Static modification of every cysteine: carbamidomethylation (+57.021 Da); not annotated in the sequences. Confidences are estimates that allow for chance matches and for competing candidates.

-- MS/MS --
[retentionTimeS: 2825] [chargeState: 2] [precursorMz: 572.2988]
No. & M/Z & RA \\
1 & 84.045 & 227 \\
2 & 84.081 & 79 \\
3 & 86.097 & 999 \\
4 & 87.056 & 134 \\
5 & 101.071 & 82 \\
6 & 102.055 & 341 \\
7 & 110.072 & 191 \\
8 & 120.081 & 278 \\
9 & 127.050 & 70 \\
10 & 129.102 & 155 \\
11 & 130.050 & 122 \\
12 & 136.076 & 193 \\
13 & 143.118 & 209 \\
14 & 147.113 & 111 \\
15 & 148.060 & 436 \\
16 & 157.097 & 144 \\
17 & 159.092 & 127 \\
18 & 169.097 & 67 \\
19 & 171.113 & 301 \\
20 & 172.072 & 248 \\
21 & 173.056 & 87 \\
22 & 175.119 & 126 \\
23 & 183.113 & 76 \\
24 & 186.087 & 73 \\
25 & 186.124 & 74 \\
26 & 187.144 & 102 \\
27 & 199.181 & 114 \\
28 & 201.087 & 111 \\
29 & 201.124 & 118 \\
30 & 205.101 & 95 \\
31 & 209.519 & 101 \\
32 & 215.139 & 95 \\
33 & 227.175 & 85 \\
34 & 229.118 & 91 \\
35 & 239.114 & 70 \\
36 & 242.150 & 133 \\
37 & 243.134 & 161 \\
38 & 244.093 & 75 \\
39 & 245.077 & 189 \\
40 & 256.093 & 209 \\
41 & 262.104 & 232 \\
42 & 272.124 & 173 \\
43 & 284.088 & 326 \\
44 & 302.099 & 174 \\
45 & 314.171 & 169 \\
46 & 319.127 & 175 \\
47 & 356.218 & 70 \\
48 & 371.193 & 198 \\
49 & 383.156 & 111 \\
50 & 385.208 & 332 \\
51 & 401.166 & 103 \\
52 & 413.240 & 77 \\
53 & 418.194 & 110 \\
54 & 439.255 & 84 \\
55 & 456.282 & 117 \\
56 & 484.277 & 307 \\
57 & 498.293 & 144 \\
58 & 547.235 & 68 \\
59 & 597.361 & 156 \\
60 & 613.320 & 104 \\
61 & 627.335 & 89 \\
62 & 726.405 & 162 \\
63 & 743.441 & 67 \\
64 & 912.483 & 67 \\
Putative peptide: VAAELIEVGNE [secure, 99%]
Monoisotopic mass: 1142.5819 Da | Share of listed intensity explained: 68% | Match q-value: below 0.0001 | Organism: Cupriavidus necator | Neutral mass: 1142.583 Da | Stretches of unproven order: V1-A2
Fragment ions: immonium E-H2O = 84.05 | immonium L/I = 86.10 | immonium N = 87.06 | immonium E = 102.06 | int(VG-CO) = 129.10 | y1-H2O+ = 130.05 | a2+ = 143.12 | y1+ = 148.06 | int(VG) = 157.10 | b2+ = 171.11 | int(GN) = 172.07 | int(LI-CO) = 199.18 | int(AE) = 201.09 | int(EV-CO) = 201.12 | int(EL-CO) = 215.14 | int(LI) = 227.18 | int(EV) = 229.12 | b3+ = 242.15 | int(EL) = 243.13 | y2-H2O+ = 244.09 | y2-NH3+ = 245.08 | y2+ = 262.10 | int(AAE) = 272.12 | y3-NH3+ = 302.10 | int(AEL) = 314.17 | y3+ = 319.13 | int(ELI) = 356.22 | b4+ = 371.19 | int(AAEL) = 385.21 | y4-NH3+ = 401.17 | y4+ = 418.19 | a5+ = 456.28 | b5+ = 484.28 | y5+ = 547.24 | b6+ = 597.36 | b7+ = 726.41

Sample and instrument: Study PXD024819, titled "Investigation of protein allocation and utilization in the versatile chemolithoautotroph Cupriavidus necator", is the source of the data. The origin of the sample is Cupriavidus necator H16. Experimental condition: strain: H16 (DSM 428); genome: GCA_000009285.2; material: whole cells; setting: chemostat steady state; medium: minimal medium, ammonium limitation (fructose carbon source); dilution rate: 0.25 per hour. enzyme=trypsin. Acquired on Q Exactive HF with HCD.